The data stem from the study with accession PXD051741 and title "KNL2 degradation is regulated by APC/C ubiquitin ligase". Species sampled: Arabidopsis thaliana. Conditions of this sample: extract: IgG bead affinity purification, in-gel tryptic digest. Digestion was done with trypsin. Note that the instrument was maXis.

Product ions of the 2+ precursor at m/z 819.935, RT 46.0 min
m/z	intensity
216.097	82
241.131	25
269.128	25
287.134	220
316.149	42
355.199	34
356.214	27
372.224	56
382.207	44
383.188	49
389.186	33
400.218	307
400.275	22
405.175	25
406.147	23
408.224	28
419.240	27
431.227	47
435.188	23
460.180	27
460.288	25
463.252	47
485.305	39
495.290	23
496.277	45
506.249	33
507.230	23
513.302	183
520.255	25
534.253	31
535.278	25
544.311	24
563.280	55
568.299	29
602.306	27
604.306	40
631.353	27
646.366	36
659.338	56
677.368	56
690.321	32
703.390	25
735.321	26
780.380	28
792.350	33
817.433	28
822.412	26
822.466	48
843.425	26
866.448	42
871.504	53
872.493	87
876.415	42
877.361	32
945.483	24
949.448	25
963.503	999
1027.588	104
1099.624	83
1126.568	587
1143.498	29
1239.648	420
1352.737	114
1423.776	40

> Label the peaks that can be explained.
460.288: y4 | 646.366: y5 | 703.390: y6 | 866.448: y7 | 963.503: y8 | 1126.568: y9 | 1239.648: y10 | 1352.737: y11 | 1423.776: y12 | 216.097: b2 | 287.134: b3 | 400.218: b4 | 513.302: b5 | 945.483: y8-H2O | 382.207: b4-H2O | 383.188: b4-NH3 | 495.290: b5-H2O | 496.277: b5-NH3 | 659.338: b6-NH3 | 372.224: a4 | 485.305: a5

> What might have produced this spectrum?
NTAILYPYGWTAIR (99%)

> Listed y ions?
y4, y5, y6, y7, y8, y9, y10, y11 and y12.

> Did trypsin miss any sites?
No site was missed.